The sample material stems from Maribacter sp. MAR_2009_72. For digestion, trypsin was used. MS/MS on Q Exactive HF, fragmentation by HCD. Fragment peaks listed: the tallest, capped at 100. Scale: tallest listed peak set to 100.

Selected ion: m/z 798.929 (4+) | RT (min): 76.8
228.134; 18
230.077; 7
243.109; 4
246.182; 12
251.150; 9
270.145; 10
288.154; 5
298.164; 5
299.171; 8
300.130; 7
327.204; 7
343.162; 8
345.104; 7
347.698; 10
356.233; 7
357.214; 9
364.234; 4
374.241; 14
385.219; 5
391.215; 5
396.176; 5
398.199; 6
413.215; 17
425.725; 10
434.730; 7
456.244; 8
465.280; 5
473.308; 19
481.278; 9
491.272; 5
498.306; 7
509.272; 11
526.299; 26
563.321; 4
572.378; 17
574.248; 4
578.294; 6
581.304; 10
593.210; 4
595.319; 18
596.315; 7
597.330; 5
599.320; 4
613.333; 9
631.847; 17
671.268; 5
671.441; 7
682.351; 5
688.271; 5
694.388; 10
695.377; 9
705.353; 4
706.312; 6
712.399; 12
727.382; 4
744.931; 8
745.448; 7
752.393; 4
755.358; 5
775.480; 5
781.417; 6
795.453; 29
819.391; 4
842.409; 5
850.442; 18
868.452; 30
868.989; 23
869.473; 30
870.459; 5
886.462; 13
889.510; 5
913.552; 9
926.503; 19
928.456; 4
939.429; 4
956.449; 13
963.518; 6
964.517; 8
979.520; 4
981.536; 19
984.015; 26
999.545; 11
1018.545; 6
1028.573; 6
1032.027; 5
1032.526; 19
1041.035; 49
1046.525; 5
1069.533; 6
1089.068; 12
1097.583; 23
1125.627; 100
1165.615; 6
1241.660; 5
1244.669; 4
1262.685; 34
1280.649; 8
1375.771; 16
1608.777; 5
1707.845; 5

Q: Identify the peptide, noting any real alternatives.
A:
1) IGQNISVSSLLNDDFTILHPDNQVVVQVK (0.99)

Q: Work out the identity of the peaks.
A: y2 246.18; y3 374.24; y4 473.31; y5 572.38; y6 671.44; y8 913.55; y9 1028.57; y10 1125.63; y10++ 563.32; y11 1262.69; y11++ 631.85; y12 1375.77; y13++ 744.93; y14++ 795.45; y15++ 868.99; y16++ 926.50; y17++ 984.02; y18++ 1041.04; y19++ 1097.58; b3 299.17; b4 413.22; b5 526.30; b6 613.33; b7 712.40; b9 886.46; b10 999.55; y3-NH3 357.21; y11-H2O 1244.67; y18-H2O++ 1032.03; y18-NH3++ 1032.53; y19-NH3++ 1089.07; b5-NH3 509.27; b6-H2O 595.32; b7-H2O 694.39; b7-NH3 695.38; b8-H2O 781.42; b9-H2O 868.45; b10-H2O 981.54; a4 385.22; a5 498.31; internal NI 228.13; internal ND 230.08; internal QN 243.11; internal LH 251.15; internal SSL-H2O 270.15; internal SSL 288.15; internal GQN 300.13; internal QVV 327.20; internal LND 343.16; internal NDD 345.10; internal ILH 364.23; internal LLND 456.24; internal TILH 465.28